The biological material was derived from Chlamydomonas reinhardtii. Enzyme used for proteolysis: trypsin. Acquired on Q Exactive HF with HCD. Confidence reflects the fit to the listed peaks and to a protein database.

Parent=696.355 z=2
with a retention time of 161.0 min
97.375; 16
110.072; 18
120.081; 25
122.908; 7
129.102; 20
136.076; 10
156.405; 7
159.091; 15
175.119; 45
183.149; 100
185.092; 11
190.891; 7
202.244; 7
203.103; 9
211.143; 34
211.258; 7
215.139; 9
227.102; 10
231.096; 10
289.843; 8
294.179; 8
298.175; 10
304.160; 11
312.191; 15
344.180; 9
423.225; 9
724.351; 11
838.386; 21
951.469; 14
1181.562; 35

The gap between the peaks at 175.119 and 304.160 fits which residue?
Taking the difference yields 129.041, in agreement with glutamate (E), residue mass 129.043.

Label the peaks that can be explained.
120.081 -> imm(F), 159.091 -> imm(W), 175.119 -> y1+, 183.149 -> a2+, 203.103 -> internal TE-CO, 211.143 -> b2+, 215.139 -> internal LT, 231.096 -> internal TE, 294.179 -> b3-H2O+, 304.160 -> y2+, 312.191 -> b3+, 344.180 -> internal LTE, 423.225 -> b4-H2O+, 724.351 -> y5+, 838.386 -> y6+, 951.469 -> y7+, 1181.562 -> y9+

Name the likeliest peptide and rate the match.
PLTELNFWSER (almost certain)

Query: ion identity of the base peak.
m/z: 183.149 | Ion: a2+ | Description: the first 2 residues (PL), charge 1+, minus CO

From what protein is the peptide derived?
Dynein beta chain, flagellar outer arm (ODA4, Q39565), residues 233 to 243 (not unique: other genes encoding it, 1).

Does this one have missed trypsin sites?
No.